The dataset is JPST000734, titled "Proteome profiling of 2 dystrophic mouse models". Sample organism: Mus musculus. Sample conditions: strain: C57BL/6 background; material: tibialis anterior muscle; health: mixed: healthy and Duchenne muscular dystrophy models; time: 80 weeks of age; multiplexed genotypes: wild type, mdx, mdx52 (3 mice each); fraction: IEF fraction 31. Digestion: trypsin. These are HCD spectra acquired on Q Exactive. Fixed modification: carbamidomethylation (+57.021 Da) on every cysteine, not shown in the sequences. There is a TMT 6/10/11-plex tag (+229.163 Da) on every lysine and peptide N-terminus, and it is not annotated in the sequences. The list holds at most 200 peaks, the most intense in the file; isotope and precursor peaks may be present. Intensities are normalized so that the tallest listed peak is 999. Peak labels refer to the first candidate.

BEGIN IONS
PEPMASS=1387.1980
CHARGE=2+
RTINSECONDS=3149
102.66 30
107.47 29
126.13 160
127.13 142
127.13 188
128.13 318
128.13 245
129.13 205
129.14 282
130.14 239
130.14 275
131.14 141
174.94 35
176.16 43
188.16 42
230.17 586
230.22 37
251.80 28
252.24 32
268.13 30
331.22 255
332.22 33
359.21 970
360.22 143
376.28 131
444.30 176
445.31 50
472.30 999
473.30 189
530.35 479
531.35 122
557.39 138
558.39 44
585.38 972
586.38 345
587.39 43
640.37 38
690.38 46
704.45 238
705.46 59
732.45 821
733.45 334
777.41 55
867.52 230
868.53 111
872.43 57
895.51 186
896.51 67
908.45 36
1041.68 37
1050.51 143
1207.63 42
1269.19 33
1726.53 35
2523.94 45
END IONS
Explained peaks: 376.28 y1 +K, 530.35 y3 +PG, 690.38 y4 +C, 777.41 y5 +S, 1050.51 y8 +SGE, 359.21 b1 +E, 472.30 b2 +L, 585.38 b3 +L, 732.45 b4 +F, 895.51 b5 +Y, 331.22 a1, 444.30 a2, 557.39 a3, 704.45 a4, 867.52 a5, 230.17 intact tag, 126.13 reporter ion, 127.13 reporter ion, 127.13 reporter ion, 128.13 reporter ion, 128.13 reporter ion, 129.13 reporter ion, 129.14 reporter ion, 130.14 reporter ion, 130.14 reporter ion, 131.14 reporter ion, 332.22 a1 iso1, 360.22 b1 iso1, 445.31 a2 iso1, 473.30 b2 iso1, 531.35 y3 iso1, 558.39 a3 iso1, 586.38 b3 iso1, 587.39 b3 iso2, 705.46 a4 iso1, 733.45 b4 iso1, 868.53 a5 iso1, 896.51 b5 iso1
Peptide call: ELLFYPPSM[Oxidation]EATVSGESCPGK, 0.99
Mods: oxidation on M9 | Calculated monoisotopic mass: 2772.3756 Da | Precursor mass error: +2.1 ppm | Cleavages seen: 10 of 20 | Protein: BOS complex subunit NOMO1 (Nomo1, Q6GQT9) | Residues: 763-783 | Protein's organism: Mus musculus | Observed mass: 2772.381 Da